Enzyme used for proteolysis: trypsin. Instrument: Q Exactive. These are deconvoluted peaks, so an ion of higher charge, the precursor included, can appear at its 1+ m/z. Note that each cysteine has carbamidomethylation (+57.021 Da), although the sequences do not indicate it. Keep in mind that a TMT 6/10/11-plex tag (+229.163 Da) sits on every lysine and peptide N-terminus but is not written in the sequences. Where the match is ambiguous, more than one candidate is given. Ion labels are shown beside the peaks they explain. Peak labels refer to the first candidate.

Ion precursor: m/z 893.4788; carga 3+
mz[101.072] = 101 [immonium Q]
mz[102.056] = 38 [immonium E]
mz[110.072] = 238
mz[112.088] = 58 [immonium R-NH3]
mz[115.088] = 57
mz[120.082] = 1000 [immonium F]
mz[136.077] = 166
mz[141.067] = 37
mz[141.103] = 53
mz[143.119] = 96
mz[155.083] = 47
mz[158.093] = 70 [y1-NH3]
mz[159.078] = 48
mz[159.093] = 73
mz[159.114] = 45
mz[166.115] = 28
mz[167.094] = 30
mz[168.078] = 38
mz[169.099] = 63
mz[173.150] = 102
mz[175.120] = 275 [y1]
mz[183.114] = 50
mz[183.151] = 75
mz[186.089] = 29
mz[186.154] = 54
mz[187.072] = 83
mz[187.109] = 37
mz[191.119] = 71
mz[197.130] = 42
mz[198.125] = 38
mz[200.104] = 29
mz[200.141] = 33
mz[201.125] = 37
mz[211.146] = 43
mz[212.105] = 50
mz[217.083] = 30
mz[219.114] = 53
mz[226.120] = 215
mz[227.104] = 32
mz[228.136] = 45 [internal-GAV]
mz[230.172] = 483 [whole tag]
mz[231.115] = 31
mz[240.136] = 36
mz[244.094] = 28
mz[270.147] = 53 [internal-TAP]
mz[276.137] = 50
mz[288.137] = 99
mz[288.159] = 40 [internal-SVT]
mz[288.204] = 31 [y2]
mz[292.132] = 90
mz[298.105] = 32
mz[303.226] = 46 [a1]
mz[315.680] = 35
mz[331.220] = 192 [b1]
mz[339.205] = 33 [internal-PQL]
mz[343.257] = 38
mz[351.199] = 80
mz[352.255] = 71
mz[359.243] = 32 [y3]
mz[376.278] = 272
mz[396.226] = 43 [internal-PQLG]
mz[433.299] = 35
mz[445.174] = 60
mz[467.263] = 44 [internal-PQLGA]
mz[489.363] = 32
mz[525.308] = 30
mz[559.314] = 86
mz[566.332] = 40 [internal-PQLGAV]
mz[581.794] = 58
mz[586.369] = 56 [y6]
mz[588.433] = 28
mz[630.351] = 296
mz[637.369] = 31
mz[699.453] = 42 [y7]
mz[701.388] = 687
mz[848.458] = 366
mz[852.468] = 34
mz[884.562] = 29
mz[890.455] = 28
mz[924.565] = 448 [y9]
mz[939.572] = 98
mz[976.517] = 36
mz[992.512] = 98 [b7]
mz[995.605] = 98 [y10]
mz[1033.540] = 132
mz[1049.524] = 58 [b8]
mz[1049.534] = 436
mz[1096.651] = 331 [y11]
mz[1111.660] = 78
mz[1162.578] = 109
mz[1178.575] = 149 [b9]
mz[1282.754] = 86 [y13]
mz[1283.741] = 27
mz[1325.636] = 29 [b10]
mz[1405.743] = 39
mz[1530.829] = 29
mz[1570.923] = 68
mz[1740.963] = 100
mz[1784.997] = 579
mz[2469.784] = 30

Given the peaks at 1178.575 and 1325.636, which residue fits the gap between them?
The residue mass of phenylalanine (F) is 147.068, which matches the gap of 147.061.

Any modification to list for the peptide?
Modified: yes (oxidation on M3).

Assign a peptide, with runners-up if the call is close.
TPM(+15.99)AAFQGEFASVTAPQLGAVAIR, 95%

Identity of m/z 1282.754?
The peak at m/z 1282.754 comes from y13, that is, the last 13 residues (SVTAPQLGAVAIR), charge 1+.

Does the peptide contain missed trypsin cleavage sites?
Count: 0.